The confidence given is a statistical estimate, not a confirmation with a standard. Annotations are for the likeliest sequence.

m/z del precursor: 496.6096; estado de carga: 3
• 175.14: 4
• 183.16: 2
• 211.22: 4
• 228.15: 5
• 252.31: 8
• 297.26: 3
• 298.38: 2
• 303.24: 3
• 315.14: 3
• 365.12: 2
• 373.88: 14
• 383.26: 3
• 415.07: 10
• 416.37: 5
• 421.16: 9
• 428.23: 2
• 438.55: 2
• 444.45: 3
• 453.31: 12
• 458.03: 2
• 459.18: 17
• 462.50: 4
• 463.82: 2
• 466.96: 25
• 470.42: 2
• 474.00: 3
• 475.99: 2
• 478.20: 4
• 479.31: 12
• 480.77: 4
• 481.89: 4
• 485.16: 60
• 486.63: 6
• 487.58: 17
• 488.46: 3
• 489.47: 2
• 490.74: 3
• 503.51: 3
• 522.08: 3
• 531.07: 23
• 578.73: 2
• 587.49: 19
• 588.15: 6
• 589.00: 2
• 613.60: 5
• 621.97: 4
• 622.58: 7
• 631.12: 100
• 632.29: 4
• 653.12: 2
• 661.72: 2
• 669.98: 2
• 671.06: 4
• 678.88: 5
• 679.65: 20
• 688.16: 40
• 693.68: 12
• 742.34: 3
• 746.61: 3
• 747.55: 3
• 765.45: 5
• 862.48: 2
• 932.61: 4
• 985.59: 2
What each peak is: 175.14 -> y1 +R, 303.24 -> y2 +K, 416.37 -> y3 +L, 503.51 -> y4 +S, 252.31 -> y4(2+), 746.61 -> y6 +NE, 373.88 -> y6(2+), 932.61 -> y8 +GE, 466.96 -> y8(2+), 531.07 -> y9(2+) +K, 587.49 -> y10(2+) +L, 631.12 -> y11(2+) +S, 421.16 -> y11(3+), 688.16 -> y12(2+) +N, 459.18 -> y12(3+), 228.15 -> b2 +LN, 315.14 -> b3 +S, 613.60 -> b6 +LKG, 742.34 -> b7 +E, 985.59 -> b9 +NE, 415.07 -> y11-H2O(3+), 211.22 -> b2-NH3, 297.26 -> b3-H2O, 453.31 -> y12-H2O(3+) or y12-NH3(3+)
Leading candidate: LNSLKGENESLKR, 99%
Modifications: none
Theoretical neutral mass: 1486.8104 Da
Mass error: -2.3 ppm
Explained intensity: 59%
Bonds covered: 11 of 12
Precursor neutral mass: 1486.807 Da

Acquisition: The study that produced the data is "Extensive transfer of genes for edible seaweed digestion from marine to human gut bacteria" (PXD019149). Taxon: Bacteroides thetaiotaomicron. Experimental condition: strain: 3731. Digestion: trypsin. Note that the data were acquired on LTQ Orbitrap Classic with CID fragmentation. MS2 resolution: low (0.5 m/z tolerance).